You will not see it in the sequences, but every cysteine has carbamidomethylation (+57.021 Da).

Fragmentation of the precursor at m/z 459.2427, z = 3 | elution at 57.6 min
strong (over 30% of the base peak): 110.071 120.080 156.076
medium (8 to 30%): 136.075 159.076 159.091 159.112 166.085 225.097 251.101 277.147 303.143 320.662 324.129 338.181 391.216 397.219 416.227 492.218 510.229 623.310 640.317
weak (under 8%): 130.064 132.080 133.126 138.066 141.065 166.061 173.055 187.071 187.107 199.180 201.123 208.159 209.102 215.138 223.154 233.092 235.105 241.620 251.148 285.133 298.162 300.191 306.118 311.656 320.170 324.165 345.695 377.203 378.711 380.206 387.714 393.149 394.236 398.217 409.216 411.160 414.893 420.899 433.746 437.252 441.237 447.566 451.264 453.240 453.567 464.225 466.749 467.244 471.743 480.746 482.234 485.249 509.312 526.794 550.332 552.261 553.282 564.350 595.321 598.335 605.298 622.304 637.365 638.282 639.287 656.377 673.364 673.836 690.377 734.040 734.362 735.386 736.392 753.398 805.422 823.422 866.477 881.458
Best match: DAHSVLLSHIFH, 99%
Matched intensity: 76%; Bonds covered: 11 of 11; Order not shown by the fragments: none
Fragment matches: 110.071 is Imm-H, 120.080 is Imm-F, 138.066 is y_1-H2O, 156.076 is y_1, 159.076 is a_2, 159.112 is internal SV-CO, 187.071 is b_2, 187.107 is internal SV, 201.123 is internal LS, 209.102 is internal AH, 223.154 is internal HI-CO, 225.097 is internal HS, 251.148 is internal HI, 277.147 is y_4++, 285.133 is y_2-H2O, 300.191 is internal SVL, 303.143 is y_2, 306.118 is b_3-H2O, 311.656 is y_5-H2O++, 320.170 is internal LSH-H2O, 320.662 is y_5++, 324.129 is b_3, 324.165 is internal HSV, 338.181 is internal LSH, 377.203 is y_6++, 393.149 is b_4-H2O, 397.219 is y_10+++, 398.217 is y_3-H2O, 411.160 is b_4, 416.227 is y_3, 420.899 is y_11+++, 433.746 is y_7++, 451.264 is internal LLSH, 453.240 is p-H2O+++, 453.567 is p-NH3+++, 471.743 is b_9-H2O++, 480.746 is b_9++, 482.234 is a_5, 485.249 is internal SHIF, 492.218 is b_5-H2O, 510.229 is b_5, 526.794 is y_9++, 553.282 is y_4, 595.321 is y_10++, 605.298 is b_6-H2O, 622.304 is y_5-H2O, 623.310 is b_6, 640.317 is y_5, 735.386 is y_6-H2O, 736.392 is b_7, 753.398 is y_6, 805.422 is b_8-H2O, 823.422 is b_8, 866.477 is y_7

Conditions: The sample material stems from Homo sapiens. Sample conditions: strain: HCA2-hTert; material: primary fibroblasts; genotype: wild type; treatment: heavy SILAC labeling (13C6 Arg, 13C6 Lys); time: 4 days of labeling; medium: SILAC MEM with 15% dialyzed FBS; setting: confluent quiescent culture; fraction: 6. Note that fragmentation was by HCD.